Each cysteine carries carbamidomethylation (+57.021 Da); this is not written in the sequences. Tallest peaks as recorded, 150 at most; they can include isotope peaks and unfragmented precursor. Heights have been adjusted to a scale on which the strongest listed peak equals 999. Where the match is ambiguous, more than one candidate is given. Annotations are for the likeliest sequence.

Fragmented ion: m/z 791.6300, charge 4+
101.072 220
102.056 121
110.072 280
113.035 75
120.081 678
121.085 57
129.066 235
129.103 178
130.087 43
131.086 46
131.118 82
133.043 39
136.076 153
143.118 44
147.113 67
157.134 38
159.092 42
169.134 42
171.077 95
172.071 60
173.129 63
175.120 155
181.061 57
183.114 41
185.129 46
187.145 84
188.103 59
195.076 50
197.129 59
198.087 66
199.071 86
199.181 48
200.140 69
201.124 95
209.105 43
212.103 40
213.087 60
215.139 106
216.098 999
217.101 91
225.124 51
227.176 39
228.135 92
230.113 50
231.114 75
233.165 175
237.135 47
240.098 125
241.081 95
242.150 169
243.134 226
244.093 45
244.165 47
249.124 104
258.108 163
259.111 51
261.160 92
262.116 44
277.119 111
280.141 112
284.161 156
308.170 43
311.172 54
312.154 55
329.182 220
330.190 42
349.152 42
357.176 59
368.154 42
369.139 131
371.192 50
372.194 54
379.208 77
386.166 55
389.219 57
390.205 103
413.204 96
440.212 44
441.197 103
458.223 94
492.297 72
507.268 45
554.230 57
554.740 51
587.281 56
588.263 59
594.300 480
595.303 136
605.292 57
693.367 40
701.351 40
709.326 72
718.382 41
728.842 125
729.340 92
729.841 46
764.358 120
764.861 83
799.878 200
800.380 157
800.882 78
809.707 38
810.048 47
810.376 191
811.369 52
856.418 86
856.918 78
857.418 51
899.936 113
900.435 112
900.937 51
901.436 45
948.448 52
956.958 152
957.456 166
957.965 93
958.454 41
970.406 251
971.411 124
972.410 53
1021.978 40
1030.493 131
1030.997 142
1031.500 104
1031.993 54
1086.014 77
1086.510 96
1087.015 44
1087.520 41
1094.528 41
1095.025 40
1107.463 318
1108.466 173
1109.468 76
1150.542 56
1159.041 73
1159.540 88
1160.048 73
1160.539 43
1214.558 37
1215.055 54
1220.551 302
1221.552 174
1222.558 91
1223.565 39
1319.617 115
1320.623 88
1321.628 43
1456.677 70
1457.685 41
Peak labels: 175.120 -> y1, 507.268 -> y5, 594.300 -> y6, 709.326 -> y7, 810.376 -> y8, 970.406 -> y9, 1107.463 -> y10, 554.230 -> y10^2, 1220.551 -> y11, 1319.617 -> y12, 1456.677 -> y13, 728.842 -> y13^2, 764.358 -> y14^2, 799.878 -> y15^2, 856.418 -> y16^2, 899.936 -> y17^2, 956.958 -> y18^2, 1030.493 -> y19^2, 1094.528 -> y20^2, 1159.041 -> y21^2, 216.098 -> b2, 329.182 -> b3, 458.223 -> b4, 605.292 -> b5, 718.382 -> b6, 948.448 -> y18-NH3^2, 1021.978 -> y19-NH3^2, 1086.014 -> y20-NH3^2, 1214.558 -> y22-NH3^2, 198.087 -> b2-H2O, 199.071 -> b2-NH3, 311.172 -> b3-H2O, 312.154 -> b3-NH3, 440.212 -> b4-H2O, 441.197 -> b4-NH3, 587.281 -> b5-H2O, 588.263 -> b5-NH3, 701.351 -> b6-NH3, 188.103 -> a2, 129.066 -> internal-GA, 157.134 -> internal-IA-CO, 173.129 -> internal-SI-CO, 183.114 -> internal-SI-H2O, 185.129 -> internal-IA, 200.140 -> internal-NL-CO, 201.124 -> internal-SI, 209.105 -> internal-AH, 215.139 -> internal-LE-CO, 225.124 -> internal-LE-H2O, 228.135 -> internal-NL, 230.113 -> internal-QE-CO, 233.165 -> internal-FL-CO, 237.135 -> internal-HV, 240.098 -> internal-QE-H2O, 242.150 -> internal-LQ, 243.134 -> internal-LE, 249.124 -> internal-EF-CO, 258.108 -> internal-QE, 261.160 -> internal-FL, 277.119 -> internal-EF, 280.141 -> internal-AAH, 308.170 -> internal-AHV, 349.152 -> internal-FNS, 357.176 -> internal-NLE, 368.154 -> internal-QEQ-H2O, 371.192 -> internal-LQE, 372.194 -> internal-LEF-H2O, 379.208 -> internal-AAHV, 386.166 -> internal-QEQ, 389.219 -> internal-FLQ, 390.205 -> internal-LEF, 101.072 -> imm Q, 102.056 -> imm E, 110.072 -> imm H, 120.081 -> imm F, 133.043 -> imm C(cam), 121.085 -> imm F iso1, 217.101 -> b2 iso1, 259.111 -> internal-QE iso1, 595.303 -> y6 iso1, 729.340 -> y13^2 iso1, 729.841 -> y13^2 iso2, 764.861 -> y14^2 iso1, 800.380 -> y15^2 iso1, 800.882 -> y15^2 iso2, 856.918 -> y16^2 iso1, 857.418 -> y16^2 iso2, 900.435 -> y17^2 iso1, 900.937 -> y17^2 iso2, 901.436 -> y17^2 iso3, 957.456 -> y18^2 iso1, 957.965 -> y18^2 iso2, 971.411 -> y9 iso1, 972.410 -> y9 iso2, 1030.997 -> y19^2 iso1, 1031.500 -> y19^2 iso2, 1031.993 -> y19^2 iso3, 1086.510 -> y20-NH3^2 iso1, 1087.015 -> y20-NH3^2 iso2, 1087.520 -> y20-NH3^2 iso3, 1095.025 -> y20^2 iso1, 1108.466 -> y10 iso1, 1109.468 -> y10 iso2, 1159.540 -> y21^2 iso1, 1160.048 -> y21^2 iso2, 1215.055 -> y22-NH3^2 iso1, 1221.552 -> y11 iso1, 1222.558 -> y11 iso2, 1223.565 -> y11 iso3, 1320.623 -> y12 iso1, 1321.628 -> y12 iso2, 1457.685 -> y13 iso1
Candidate: TNLEFLQEQFNSIAAHVLHCTDSGFGAR as its M+1 isotope (0.60) or TNLEFLQ(+0.98)EQFNSIAAHVLHCTDSGFGAR (0.25)
The extra dalton could be deamidation or an isotope peak.
Measured neutral mass: 3162.491 Da (M+1 peak)

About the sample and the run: The specimen is from Homo sapiens. The sample was digested using trypsin. MS/MS fragmentation: HCD.